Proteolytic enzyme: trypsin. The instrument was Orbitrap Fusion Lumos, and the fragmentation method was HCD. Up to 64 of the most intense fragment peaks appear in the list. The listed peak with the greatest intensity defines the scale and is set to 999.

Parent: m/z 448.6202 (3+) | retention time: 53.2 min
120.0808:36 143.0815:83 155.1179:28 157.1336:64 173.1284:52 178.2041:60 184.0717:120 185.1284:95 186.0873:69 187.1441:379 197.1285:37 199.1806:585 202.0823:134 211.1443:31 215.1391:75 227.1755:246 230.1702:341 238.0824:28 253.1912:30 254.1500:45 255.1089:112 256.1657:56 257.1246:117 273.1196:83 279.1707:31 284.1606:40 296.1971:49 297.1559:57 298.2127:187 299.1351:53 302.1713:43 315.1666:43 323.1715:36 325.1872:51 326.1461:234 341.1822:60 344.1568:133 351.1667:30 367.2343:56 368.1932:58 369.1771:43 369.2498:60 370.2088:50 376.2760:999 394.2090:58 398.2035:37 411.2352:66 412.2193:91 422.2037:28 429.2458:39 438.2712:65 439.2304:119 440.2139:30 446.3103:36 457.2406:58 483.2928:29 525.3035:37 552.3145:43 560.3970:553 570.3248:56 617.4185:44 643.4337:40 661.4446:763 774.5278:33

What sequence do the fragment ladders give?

The precursor ion at m/z 448.6202 carries charge 3+, so its neutral mass is 1342.839 Da.

y ions read from the C-terminal end; the starting point is water plus a proton (19.018):
y1 376.2760: +357.2582 = K(+229.16)
y3 560.3970: +184.1210 = a mass that would fit A + L/I
y4 661.4446: +101.0476 = T
y5 774.5278: +113.0832 = L/I
Mass difference, last y ion to MH+: 569.32 = unidentified residues

The b series is read from the N-terminus and starts from a proton (1.007):
b2 227.1755: +226.1682 = maybe L/I + L/I
b3 298.2127: +71.0372 = A
b4 369.2498: +71.0371 = A
b5 483.2928: +114.0430 = N
b6 570.3248: +87.0320 = S

From these steps alone: <226.1682>AANSLT<184.1210>K(+229.16). L is written for L/I.

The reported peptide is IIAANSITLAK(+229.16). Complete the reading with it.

II weighs 226.168, for the gap of 226.1682.
LA weighs 184.121, for the gap of 184.1210.
The whole peptide comes to 1342.839 Da, against 1342.839 measured.

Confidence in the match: almost certain, 99%
Annotation: y1 = 376.2760 | y3 = 560.3970 | y4 = 661.4446 | y5 = 774.5278 | b2 = 227.1755 | b3 = 298.2127 | b4 = 369.2498 | b5 = 483.2928 | b6 = 570.3248 | y4-H2O = 643.4337 | b6-H2O = 552.3145 | a2 = 199.1806 | AA internal = 143.0815 | IA-CO internal = 157.1336 | NS-H2O internal = 184.0717 | IA internal = 185.1284 | AN internal = 186.0873 | IT-CO internal = 187.1441 | IT-H2O internal = 197.1285 | NS internal = 202.0823 | IT internal = 215.1391 | ANS-H2O internal = 255.1089 | IAA internal = 256.1657 | AAN internal = 257.1246 | ANS internal = 273.1196 | SIT-H2O internal = 284.1606 | NSI-H2O internal = 297.1559 | SIT internal = 302.1713 | NSI internal = 315.1666 | AANS internal = 344.1568 | IAAN internal = 370.2088 | intact tag = 230.1702